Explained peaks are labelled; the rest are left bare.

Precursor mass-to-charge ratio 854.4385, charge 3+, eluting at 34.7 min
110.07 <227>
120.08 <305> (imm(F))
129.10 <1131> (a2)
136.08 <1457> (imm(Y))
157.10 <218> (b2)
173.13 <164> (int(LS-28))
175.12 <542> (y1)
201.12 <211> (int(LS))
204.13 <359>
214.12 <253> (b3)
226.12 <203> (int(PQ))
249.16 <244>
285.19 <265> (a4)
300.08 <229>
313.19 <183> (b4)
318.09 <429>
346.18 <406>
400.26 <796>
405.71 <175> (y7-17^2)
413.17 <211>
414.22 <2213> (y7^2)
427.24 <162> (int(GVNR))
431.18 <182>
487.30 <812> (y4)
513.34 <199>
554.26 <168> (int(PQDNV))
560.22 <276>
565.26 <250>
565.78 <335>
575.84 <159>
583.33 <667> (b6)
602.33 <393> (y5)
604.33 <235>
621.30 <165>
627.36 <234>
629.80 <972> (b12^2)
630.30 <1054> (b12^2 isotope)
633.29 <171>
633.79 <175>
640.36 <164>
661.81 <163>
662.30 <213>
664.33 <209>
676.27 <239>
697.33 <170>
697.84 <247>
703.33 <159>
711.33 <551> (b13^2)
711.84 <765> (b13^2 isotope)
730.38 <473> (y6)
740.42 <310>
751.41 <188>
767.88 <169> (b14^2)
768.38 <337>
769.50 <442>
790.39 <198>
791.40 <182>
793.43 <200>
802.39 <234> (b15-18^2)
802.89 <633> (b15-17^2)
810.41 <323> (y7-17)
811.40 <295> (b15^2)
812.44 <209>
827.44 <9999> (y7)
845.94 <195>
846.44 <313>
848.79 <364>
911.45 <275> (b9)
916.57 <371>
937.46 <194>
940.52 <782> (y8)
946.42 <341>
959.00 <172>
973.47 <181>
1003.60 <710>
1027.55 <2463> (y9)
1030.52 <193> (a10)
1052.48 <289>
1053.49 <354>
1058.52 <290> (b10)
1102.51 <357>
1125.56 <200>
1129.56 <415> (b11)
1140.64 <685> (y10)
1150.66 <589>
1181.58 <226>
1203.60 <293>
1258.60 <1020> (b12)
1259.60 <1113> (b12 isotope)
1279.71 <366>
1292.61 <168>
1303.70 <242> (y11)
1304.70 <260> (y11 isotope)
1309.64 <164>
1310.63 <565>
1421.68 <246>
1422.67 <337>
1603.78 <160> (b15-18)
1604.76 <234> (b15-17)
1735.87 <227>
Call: GVGVNRPGC(pam)FAEYLSIPQDNVVR
Reliability: moderate
Could also be: none found

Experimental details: This sample is of Akkermansia muciniphila ATCC BAA-835 origin. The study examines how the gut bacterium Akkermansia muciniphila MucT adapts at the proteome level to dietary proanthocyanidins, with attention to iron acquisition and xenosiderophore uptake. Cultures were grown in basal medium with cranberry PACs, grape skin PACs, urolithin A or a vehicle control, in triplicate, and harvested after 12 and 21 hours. Conditions of this sample: strain: MucT (ATCC BAA-835); material: cells; medium: basal medium; treatment: vehicle control; time: 21 h. The protease here was trypsin. Spectra were recorded on Orbitrap Exploris 480 using HCD fragmentation.